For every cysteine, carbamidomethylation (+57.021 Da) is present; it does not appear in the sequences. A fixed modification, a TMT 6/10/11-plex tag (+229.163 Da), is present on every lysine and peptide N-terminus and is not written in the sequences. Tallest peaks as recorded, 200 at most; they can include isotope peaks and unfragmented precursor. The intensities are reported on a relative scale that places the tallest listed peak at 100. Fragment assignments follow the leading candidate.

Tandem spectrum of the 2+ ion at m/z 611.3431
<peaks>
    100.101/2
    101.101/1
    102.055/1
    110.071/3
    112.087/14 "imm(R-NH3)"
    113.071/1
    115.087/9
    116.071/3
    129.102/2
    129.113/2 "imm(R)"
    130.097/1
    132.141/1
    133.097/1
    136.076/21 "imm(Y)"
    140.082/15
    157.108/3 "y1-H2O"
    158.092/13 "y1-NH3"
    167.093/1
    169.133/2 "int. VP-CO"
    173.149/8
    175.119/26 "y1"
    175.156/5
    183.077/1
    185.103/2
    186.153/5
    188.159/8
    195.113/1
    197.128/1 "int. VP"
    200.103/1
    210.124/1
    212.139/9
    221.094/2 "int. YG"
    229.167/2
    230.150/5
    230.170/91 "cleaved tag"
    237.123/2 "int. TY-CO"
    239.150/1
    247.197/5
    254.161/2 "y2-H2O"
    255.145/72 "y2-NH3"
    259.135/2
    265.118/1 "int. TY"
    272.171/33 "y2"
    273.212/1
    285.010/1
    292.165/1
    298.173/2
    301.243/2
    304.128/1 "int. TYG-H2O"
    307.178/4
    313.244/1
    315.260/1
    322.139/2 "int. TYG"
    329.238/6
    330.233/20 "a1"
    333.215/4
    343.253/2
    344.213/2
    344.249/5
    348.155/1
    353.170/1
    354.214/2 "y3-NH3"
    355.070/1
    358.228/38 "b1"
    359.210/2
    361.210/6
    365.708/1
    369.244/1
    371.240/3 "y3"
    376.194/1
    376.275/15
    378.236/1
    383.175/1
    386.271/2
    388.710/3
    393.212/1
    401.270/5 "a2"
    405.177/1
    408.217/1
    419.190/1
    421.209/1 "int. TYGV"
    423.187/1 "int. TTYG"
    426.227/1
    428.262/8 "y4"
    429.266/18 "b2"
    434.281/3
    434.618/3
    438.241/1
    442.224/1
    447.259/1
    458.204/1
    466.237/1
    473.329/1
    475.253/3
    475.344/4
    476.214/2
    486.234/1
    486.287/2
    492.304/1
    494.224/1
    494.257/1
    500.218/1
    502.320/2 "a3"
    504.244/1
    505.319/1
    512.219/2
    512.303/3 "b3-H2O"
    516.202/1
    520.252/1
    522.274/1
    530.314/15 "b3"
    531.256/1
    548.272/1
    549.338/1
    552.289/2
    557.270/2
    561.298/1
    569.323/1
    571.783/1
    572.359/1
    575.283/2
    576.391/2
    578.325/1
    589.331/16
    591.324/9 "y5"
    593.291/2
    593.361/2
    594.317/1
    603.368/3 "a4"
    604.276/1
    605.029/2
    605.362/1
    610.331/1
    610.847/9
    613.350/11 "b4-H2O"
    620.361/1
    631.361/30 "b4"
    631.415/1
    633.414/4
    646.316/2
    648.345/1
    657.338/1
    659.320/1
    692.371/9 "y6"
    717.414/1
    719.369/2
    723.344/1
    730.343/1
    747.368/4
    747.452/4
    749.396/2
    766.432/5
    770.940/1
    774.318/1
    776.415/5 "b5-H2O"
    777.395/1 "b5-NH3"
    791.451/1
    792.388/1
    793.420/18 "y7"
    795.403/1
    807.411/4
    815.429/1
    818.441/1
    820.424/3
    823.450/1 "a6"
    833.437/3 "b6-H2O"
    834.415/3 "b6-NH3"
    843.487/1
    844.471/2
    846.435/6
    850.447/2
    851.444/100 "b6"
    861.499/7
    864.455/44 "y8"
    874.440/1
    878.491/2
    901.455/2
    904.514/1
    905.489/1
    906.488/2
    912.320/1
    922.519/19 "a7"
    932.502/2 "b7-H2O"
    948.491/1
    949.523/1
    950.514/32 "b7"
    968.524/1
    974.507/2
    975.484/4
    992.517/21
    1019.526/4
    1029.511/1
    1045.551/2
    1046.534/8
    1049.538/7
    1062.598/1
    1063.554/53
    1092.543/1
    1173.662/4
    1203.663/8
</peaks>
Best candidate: QATTYGVPR
Posterior probability: 99%
Calculated monoisotopic mass: 1220.6716 Da
Explained intensity: 61%
Observed mass: 1220.672 Da
Residues the ladder does not order: none

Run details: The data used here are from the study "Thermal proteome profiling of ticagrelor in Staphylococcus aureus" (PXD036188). Taxon: Staphylococcus aureus. Two-dimensional thermal proteome profiling (temperature and ticagrelor concentration) was used to find proteins whose stability or abundance changes when Staphylococcus aureus lysate or live cells are exposed to the antiplatelet drug ticagrelor. This was part of a study of drug combinations in Gram-positive bacteria, where ticagrelor synergised with cationic antibiotics. Digestion protease: trypsin. MS used: Q Exactive.